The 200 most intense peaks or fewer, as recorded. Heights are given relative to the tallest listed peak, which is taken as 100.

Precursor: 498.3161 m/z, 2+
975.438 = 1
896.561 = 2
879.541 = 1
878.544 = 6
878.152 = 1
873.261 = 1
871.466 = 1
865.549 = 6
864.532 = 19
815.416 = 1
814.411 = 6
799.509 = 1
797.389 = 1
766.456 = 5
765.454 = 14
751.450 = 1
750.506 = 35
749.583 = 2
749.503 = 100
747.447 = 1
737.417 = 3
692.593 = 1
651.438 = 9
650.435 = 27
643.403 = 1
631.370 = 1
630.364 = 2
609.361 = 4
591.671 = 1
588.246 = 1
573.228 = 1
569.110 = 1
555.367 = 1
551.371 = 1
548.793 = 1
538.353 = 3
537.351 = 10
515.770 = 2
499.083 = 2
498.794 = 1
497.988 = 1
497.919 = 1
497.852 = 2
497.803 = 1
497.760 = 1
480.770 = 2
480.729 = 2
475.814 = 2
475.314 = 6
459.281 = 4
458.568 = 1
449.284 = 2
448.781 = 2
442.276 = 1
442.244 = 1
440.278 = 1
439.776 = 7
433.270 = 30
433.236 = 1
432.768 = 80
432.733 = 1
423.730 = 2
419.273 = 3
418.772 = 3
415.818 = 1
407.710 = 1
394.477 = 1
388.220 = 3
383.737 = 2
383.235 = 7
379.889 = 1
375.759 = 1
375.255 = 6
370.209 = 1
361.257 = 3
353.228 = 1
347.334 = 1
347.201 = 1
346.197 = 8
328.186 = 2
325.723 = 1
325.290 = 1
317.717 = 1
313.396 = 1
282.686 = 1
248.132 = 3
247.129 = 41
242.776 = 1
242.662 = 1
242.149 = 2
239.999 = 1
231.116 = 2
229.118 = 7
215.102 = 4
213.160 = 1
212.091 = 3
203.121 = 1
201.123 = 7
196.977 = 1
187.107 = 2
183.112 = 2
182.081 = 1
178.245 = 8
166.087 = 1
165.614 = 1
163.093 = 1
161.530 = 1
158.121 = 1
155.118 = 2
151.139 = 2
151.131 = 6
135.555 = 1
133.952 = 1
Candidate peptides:
* VPRAILVDL (99%)
Modified residues: none; Molecular formula: C46H82N12O12; Matched intensity: 71%; Cleavages seen: 7 of 8; Precursor neutral mass: 994.618 Da
Fragment assignments:
- 247.13: y2
- 346.20: y3
- 459.28: y4
- 643.40: y6
- 799.51: y7
- 896.56: y8
- 448.78: y8++
- 353.23: b3
- 537.35: b5
- 650.44: b6
- 325.72: b6++
- 749.50: b7
- 375.26: b7++
- 864.53: b8
- 432.77: b8++
- 229.12: y2-H2O
- 328.19: y3-H2O
- 878.54: y8-H2O
- 439.78: y8-H2O++
- 187.11: int(VD-CO)
- 213.16: int(LV)
- 215.10: int(VD)
- 551.37: int(PRAIL)
- 248.13: y2 isotope
- 347.20: y3 isotope
- 375.76: b7++ isotope
- 433.27: b8++ isotope
- 440.28: y8-H2O++ isotope
- 449.28: y8++ isotope
- 538.35: b5 isotope
- 651.44: b6 isotope
- 750.51: b7 isotope
- 879.54: y8-H2O isotope

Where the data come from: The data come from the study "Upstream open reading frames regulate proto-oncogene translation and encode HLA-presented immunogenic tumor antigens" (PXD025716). Organism: Homo sapiens. Digestion: none; peptides measured without protease treatment. Fragmentation used: CID.